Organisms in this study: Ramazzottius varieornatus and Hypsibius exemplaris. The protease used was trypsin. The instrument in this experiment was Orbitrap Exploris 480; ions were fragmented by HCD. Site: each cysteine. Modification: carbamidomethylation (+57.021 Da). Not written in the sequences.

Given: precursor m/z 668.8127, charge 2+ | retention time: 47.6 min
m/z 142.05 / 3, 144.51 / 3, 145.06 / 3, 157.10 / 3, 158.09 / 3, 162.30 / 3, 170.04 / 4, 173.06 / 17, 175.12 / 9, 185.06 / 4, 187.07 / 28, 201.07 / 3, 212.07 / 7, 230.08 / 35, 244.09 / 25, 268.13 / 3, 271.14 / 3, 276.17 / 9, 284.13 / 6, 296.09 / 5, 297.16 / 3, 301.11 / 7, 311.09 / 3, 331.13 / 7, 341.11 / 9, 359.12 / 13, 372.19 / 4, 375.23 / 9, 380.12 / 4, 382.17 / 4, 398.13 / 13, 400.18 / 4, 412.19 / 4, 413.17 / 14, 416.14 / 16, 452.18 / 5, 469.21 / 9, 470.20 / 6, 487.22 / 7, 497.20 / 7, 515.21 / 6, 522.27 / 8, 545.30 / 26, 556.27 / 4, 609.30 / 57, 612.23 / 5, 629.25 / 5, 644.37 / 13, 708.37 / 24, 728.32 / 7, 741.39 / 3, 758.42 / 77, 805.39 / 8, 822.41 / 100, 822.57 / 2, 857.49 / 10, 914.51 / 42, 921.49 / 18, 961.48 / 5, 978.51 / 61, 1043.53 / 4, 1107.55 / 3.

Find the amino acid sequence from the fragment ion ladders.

The uncharged mass of the precursor at m/z 668.8127 (2+) is 1335.611 Da.

The y series goes from the C-terminus, and its starting value is water plus a proton (19.018):
y1 175.12: +156.10 = R
y2 276.17: +101.05 = T
y3 375.23: +99.06 = V
y4 522.27: +147.04 = M(+15.99)
y5 609.30: +87.03 = S
y6 708.37: +99.07 = V
y7 822.41: +114.04 = N
y8 921.49: +99.08 = V
y9 978.51: +57.02 = G
y10 1107.55: +129.04 = E
MH+ exceeds the last y ion by 229.07, corresponding to a gap that fits D + N (order open)

b-ion ladder, read starting at the N-terminus, from a single proton (1.007):
b2 173.06: +172.05 = a gap that fits D + G (order open)
b3 230.08: +57.02 = G
b4 359.12: +129.04 = E
b5 416.14: +57.02 = G
b6 515.21: +99.07 = V
b7 629.25: +114.04 = N
b8 728.32: +99.07 = V

Partial sequence: (172.05 Da)GEGVNVSM(+15.99)VTR.

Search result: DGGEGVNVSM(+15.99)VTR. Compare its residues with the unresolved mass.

DG weighs 172.048, for the gap of 172.05.
Peptide mass: 1335.609 Da (calculated).

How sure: very high, 99%
Fragment assignments: y(7)+ = 822.41 | y(7)-CH4SO+ = 758.42 | y(9)+ = 978.51 | y(5)+ = 609.30 | y(9)-CH4SO+ = 914.51 | b(3)+ = 230.08 | GE internal = 187.07 | y(5)-CH4SO+ = 545.30 | GGE internal = 244.09 | y(6)+ = 708.37 | y(8)+ = 921.49 | b(2)+ = 173.06 | b(5)+ = 416.14 | b(4)+ = 359.12 | y(6)-CH4SO+ = 644.37 | b(5)-H2O+ = 398.13 | y(8)-CH4SO+ = 857.49 | b(4)-H2O+ = 341.11 | y(3)+ = 375.23 | y(2)+ = 276.17 | y(1)+ = 175.12 | y(4)+ = 522.27 | y(7)-NH3+ = 805.39 | a(6)+ = 487.22 | b(8)+ = 728.32 | b(3)-H2O+ = 212.07 | a(4)+ = 331.13 | b(6)-H2O+ = 497.20 | GGEG internal = 301.11 | b(6)+ = 515.21 | b(7)-NH3+ = 612.23 | y(9)-NH3+ = 961.48 | b(7)+ = 629.25 | EGVN internal = 400.18 | a(2)+ = 145.06 | y(10)+ = 1107.55 | GVN internal = 271.14 | y(1)-NH3+ = 158.09 | GV internal = 157.10